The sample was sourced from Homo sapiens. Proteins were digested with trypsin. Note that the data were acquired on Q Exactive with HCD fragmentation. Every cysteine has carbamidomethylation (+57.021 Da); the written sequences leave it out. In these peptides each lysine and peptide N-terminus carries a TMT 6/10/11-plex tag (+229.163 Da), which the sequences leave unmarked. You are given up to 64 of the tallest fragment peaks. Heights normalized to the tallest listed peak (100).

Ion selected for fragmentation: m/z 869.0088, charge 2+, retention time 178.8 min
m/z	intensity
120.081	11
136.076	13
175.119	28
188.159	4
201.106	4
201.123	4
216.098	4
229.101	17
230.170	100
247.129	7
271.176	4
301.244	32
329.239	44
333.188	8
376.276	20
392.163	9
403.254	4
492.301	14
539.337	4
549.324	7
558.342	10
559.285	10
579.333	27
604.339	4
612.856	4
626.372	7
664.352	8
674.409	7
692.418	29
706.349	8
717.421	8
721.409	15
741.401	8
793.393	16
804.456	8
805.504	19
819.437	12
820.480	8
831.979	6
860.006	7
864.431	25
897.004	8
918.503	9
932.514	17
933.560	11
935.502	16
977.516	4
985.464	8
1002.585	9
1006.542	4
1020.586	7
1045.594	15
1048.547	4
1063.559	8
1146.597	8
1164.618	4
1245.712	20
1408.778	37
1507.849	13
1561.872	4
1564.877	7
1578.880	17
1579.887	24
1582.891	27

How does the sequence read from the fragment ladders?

The precursor m/z of 869.0088 at charge 2+ translates to a neutral mass of 1736.003 Da.

y ladder (C-terminus first), start = water + proton (19.018):
y1 175.119: +156.101 = R
y 604.339: +429.220 = unidentified residues
y 717.421: +113.082 = L/I
y 804.456: +87.035 = S
y 932.514: +128.058 = Q
y 1045.594: +113.080 = L/I
y 1245.712: +200.118 = a gap that fits L/I + S, or T + V (order open)
y 1408.778: +163.066 = Y
Last y -> MH+ (whole peptide): 328.23 = V with the terminal +229.16

Reading from the N-terminal end, the b series starts at a proton (1.007):
b1 329.239: +328.232 = V with the terminal +229.16
b2 492.301: +163.062 = Y
b3 579.333: +87.032 = S
b4 692.418: +113.085 = L/I
b5 805.504: +113.086 = L/I
b6 933.560: +128.056 = Q
b7 1020.586: +87.026 = S

Putting the steps together: VYSLLQSL<429.220>R. This is not a full sequence. L is written for L/I.

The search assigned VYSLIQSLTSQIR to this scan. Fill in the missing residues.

429.220 = TSQI (calculated 429.222)
Calculated mass 1736.004 Da; observed 1736.003 Da.

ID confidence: almost certain
Marked peaks: 136.076 is Imm-Y, 175.119 is y1, 201.123 is internal SL, 216.098 is internal QS, 230.170 is whole tag, 271.176 is y2-NH3, 301.244 is a1, 329.239 is b1, 492.301 is b2, 579.333 is b3, 604.339 is y5, 674.409 is b4-H2O, 692.418 is b4, 717.421 is y6, 804.456 is y7, 805.504 is b5, 860.006 is p-H2O^2, 932.514 is y8, 933.560 is b6, 1002.585 is b7-H2O, 1020.586 is b7, 1045.594 is y9, 1245.712 is y11, 1408.778 is y12